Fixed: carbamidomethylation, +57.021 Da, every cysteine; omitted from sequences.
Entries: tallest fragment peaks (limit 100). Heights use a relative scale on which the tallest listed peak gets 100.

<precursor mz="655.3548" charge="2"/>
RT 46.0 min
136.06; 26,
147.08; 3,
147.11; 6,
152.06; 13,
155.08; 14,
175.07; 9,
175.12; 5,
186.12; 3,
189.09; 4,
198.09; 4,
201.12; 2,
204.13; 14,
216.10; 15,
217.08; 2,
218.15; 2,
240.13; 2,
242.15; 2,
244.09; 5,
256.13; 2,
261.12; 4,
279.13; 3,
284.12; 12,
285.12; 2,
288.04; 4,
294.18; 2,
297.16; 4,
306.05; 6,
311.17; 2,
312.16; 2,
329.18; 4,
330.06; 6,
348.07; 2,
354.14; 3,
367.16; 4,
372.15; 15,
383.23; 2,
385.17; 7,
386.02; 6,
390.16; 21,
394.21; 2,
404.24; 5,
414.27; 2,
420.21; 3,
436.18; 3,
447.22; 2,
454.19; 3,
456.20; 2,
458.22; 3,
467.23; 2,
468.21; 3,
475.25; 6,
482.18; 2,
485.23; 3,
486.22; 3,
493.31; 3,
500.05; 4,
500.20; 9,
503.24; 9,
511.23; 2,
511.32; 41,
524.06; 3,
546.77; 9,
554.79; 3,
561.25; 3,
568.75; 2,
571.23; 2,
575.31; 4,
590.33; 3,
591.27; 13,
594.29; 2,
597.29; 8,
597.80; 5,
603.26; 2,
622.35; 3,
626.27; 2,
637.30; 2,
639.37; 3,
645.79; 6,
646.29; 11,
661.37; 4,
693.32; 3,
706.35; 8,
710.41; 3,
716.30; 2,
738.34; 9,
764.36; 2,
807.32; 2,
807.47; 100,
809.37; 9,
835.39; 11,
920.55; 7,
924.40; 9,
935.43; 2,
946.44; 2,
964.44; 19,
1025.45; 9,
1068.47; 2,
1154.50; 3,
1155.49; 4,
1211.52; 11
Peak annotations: 807.47 [y8], 511.32 [y5], 390.16 [b4], 372.15 [b4-18], 175.07 [b2], 503.24 [b5], 920.55 [y9], 147.11 [y1], 475.25 [a5], 404.24 [y8(2+)], 244.09 [b3-18], 329.18 [internal SQI], 297.16 [internal PAQ], 147.08 [a2], 639.37 [y6], 622.35 [y6-17], 485.23 [b5-18], 710.41 [y7], 590.33 [internal PAQPPV], 486.22 [b5-17], 294.18 [internal PPV], 201.12 [y2-17], 414.27 [y4], 218.15 [y2], 311.17 [internal SQI-18], 394.21 [internal PAQP]
Leading candidate: SSSQIPAQPPVAK
Posterior probability: 99%
Modified residues: none
Formula: C57H96N16O19
Matched intensity: 40%
Order taken from the database: S3-Q4, P10-V11

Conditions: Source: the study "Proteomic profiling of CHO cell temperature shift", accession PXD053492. In terms of species, the sample is from Cricetulus griseus. Conditions of this sample: strain: CHO-K1 (monoclonal antibody producing); material: cells; medium: SFM-II; treatment: 37 °C (no shift). Digest: trypsin. For these measurements the instrument was Orbitrap Eclipse and fragmentation was done by HCD.